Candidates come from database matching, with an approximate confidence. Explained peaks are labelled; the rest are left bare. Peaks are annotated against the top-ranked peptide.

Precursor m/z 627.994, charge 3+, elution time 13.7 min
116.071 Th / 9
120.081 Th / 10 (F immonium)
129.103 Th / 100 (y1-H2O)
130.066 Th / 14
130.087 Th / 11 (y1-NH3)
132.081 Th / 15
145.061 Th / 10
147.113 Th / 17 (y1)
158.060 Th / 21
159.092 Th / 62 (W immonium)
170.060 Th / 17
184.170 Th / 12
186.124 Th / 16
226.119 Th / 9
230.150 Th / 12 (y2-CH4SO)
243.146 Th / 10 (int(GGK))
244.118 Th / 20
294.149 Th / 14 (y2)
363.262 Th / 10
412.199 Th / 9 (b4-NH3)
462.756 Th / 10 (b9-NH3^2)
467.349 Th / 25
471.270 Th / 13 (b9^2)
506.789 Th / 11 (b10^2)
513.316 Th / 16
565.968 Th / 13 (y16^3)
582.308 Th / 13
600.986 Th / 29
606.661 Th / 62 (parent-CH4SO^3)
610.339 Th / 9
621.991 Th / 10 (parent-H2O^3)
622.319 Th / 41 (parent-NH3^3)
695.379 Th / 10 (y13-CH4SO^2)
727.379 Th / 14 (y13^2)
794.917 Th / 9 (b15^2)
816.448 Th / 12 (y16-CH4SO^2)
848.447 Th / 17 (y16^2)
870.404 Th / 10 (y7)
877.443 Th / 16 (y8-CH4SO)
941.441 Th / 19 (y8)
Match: WGGKAANKKATQEAFM(ox)K
Match confidence: fairly confident, 90%
Elemental formula: C83H132N24O24S; Explained intensity: 68%; Cleavages seen: 6 of 16; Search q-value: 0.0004; Source protein: Fructose-bisphosphate aldolase B (Aldob, Q91Y97); Residues: 314-330; Measured neutral mass: 1880.960 Da; Residues whose order the peaks leave open: G2-K4, A5-K9, T11-F15

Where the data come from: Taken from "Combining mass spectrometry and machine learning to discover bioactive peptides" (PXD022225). The sample was taken from Mus musculus. Proteolytic digestion was not part of the sample preparation. The technique used to fragment the peptides was HCD.